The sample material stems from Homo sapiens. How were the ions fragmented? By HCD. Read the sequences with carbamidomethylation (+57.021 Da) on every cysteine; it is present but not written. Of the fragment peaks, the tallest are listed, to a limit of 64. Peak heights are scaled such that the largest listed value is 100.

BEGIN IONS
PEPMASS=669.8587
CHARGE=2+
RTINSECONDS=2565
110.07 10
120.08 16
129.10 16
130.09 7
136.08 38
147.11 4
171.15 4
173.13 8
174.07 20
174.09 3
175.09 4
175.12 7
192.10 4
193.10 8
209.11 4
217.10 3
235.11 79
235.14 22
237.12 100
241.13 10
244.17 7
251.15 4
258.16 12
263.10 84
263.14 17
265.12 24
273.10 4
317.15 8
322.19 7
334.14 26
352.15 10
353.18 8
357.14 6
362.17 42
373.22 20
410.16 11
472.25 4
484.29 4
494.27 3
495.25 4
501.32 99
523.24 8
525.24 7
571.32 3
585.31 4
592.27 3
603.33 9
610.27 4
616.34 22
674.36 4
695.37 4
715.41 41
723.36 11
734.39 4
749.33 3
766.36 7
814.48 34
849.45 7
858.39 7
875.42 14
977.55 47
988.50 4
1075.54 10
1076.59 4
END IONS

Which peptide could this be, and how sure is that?
DFVYVVDTRPK (confident)

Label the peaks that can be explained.
120.08 immonium F
129.10 y1-18
130.09 y1-17
136.08 immonium Y
147.11 y1
235.11 a2
235.14 int VY-28
244.17 y2
258.16 int TR
263.10 b2
263.14 int VY
362.17 b3
472.25 int VDTR
484.29 y4-17
501.32 y4
525.24 b4
616.34 y5
715.41 y6
814.48 y7
977.55 y8

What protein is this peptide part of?
Phosphatidylinositol-3-phosphate phosphatase MTMR7 (MTMR7, Q9Y216), residues 234 to 244.

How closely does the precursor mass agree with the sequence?
By calculation the m/z is 669.8563, which means an error of +3.7 ppm.